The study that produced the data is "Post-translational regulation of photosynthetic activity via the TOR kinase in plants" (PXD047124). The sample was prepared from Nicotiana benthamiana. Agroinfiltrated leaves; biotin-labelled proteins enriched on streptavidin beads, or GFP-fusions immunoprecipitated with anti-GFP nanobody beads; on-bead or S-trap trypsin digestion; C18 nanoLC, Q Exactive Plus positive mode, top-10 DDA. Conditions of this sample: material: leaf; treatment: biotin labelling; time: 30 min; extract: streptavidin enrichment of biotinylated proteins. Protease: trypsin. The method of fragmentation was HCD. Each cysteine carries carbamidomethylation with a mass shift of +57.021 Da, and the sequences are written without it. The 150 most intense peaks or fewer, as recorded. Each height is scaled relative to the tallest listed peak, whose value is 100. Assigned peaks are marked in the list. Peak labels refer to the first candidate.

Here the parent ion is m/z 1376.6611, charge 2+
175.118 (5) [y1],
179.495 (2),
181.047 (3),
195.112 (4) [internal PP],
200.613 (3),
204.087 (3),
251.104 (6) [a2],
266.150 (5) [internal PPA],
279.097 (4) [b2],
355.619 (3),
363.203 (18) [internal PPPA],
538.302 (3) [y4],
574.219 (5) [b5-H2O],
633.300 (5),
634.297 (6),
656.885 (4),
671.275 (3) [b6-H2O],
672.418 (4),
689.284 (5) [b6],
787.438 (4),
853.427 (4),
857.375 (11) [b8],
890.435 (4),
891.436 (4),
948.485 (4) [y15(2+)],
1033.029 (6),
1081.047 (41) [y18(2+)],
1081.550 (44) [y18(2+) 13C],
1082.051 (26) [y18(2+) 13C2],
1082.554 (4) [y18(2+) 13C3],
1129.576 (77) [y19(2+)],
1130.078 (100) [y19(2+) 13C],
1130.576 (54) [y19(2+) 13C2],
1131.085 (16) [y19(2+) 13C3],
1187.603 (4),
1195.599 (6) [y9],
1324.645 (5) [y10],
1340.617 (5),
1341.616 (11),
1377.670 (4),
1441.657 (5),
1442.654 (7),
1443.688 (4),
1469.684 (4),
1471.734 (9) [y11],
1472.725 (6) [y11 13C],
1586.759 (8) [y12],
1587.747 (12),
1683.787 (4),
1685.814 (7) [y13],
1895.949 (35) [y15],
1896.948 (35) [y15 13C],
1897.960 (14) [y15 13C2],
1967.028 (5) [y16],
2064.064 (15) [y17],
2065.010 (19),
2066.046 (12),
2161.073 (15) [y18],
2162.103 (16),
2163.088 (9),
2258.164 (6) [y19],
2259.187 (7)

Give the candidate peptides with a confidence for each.
DYTDPPPAPLVDFEELTQWSLYR
Assignment confidence: secure